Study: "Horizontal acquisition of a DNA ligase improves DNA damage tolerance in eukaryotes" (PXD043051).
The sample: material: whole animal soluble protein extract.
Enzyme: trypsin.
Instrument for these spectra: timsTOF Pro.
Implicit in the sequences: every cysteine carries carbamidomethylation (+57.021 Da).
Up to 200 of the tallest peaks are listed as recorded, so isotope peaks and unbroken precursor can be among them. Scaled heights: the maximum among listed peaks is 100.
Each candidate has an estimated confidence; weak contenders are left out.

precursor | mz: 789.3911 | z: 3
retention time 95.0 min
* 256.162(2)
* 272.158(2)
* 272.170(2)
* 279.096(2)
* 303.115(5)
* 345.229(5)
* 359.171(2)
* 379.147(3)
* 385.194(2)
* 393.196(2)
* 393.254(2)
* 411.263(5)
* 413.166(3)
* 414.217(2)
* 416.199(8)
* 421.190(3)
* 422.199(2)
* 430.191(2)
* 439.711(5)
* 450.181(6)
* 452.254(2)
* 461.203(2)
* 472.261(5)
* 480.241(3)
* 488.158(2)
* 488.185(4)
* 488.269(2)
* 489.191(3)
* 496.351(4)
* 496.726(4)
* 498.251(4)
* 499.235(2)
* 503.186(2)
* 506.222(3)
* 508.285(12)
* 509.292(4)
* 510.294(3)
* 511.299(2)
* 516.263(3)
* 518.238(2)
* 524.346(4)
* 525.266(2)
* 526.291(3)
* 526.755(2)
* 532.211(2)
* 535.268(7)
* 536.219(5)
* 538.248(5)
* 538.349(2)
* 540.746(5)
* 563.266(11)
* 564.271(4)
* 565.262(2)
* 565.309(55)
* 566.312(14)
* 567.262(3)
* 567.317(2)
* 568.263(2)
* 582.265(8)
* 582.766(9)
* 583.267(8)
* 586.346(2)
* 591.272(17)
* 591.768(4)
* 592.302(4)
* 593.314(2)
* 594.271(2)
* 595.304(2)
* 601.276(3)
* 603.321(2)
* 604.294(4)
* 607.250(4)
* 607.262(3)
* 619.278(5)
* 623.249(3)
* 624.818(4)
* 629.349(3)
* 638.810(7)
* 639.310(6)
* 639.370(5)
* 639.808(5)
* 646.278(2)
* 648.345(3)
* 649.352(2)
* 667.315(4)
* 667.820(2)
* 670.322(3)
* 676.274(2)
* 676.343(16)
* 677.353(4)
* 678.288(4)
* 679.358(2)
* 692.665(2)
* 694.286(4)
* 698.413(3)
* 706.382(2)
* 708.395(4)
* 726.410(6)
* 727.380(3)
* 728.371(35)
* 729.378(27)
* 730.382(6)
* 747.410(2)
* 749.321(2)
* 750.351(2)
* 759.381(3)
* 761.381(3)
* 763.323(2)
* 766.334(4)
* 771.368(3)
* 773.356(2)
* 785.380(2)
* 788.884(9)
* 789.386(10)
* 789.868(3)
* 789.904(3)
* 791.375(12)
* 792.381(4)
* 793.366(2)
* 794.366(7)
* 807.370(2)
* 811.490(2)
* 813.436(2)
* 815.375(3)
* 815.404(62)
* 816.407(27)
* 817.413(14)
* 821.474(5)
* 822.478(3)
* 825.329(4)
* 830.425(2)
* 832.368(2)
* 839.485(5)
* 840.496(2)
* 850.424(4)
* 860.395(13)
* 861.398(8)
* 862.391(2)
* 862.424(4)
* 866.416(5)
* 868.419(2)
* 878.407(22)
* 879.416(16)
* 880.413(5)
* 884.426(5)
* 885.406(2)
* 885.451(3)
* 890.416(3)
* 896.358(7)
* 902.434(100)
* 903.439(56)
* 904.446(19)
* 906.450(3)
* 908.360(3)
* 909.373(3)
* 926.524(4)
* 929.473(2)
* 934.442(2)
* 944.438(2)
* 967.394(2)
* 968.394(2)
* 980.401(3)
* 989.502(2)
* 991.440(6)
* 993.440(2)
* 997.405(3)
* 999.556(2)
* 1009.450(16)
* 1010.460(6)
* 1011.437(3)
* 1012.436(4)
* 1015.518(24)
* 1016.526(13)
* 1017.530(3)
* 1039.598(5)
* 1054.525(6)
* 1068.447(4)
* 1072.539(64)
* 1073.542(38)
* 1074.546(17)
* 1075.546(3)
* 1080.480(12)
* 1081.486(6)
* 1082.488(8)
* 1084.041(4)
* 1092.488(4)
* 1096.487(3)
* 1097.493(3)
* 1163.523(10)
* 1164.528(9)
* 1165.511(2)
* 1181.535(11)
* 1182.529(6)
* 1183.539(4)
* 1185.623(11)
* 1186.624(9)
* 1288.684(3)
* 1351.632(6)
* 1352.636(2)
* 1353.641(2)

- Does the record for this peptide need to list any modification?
  No, none.

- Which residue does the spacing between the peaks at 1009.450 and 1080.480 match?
  The gap equals 71.030 and corresponds to alanine (A), which has a residue mass of 71.037.

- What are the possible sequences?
  LAACFLDSMATLGLSSYGYGLR
Certainty: very high, 98%
Competing matches: n/a

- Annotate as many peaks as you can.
  b3 = 256.16, int(TLG) = 272.16, y3 = 345.23, b4 = 416.20, int(CFL) = 421.19, int(AACF) = 450.18, y4 = 508.29, y4 M+1 = 509.29, a5 = 535.27, int(CFLD) = 536.22, b5 = 563.27, b5 M+1 = 564.27, y5 = 565.31, y5 M+1 = 566.31, y5 M+2 = 567.32, y11++ = 593.31, b6 = 676.34, y13++ = 679.36, y6 = 728.37, y6 M+1 = 729.38, y6 M+2 = 730.38, b7-H2O = 773.36, p+++ = 789.39, b7 = 791.38, b7 M+1 = 792.38, y7 = 815.40, y7 M+1 = 816.41, y7 M+2 = 817.41, b8-H2O = 860.40, b8-H2O M+1 = 861.40, b8 = 878.41, b8 M+1 = 879.42, b8 M+2 = 880.41, y8-H2O = 884.43, y8-NH3 = 885.41, y8 = 902.43, y8 M+1 = 903.44, y8 M+2 = 904.45, b9-H2O = 991.44, b9 = 1009.45, b9 M+1 = 1010.46, y9 = 1015.52, y9 M+1 = 1016.53, y9 M+2 = 1017.53, y10-H2O = 1054.53, y10 = 1072.54, y10 M+1 = 1073.54, y10 M+2 = 1074.55, y10 M+3 = 1075.55, b10 = 1080.48, b10 M+1 = 1081.49, b10 M+2 = 1082.49, b11-H2O = 1163.52, b11-H2O M+1 = 1164.53, b11 = 1181.54, b11 M+1 = 1182.53, b11 M+2 = 1183.54, y11 = 1185.62, y11 M+1 = 1186.62, b13 = 1351.63, b13 M+1 = 1352.64, b13 M+2 = 1353.64

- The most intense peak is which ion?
  What appears at m/z 902.434 is y8, namely the last 8 residues (SSYGYGLR), charge 1+.

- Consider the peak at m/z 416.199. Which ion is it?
  The ion b4 accounts for m/z 416.199: the first 4 residues (LAAC), charge 1+.

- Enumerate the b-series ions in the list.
  b3, b4, b5, b6, b7, b8, b9, b10, b11 and b13.

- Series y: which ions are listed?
  y3, y4, y5, y6, y7, y8, y9, y10, y11 and y13.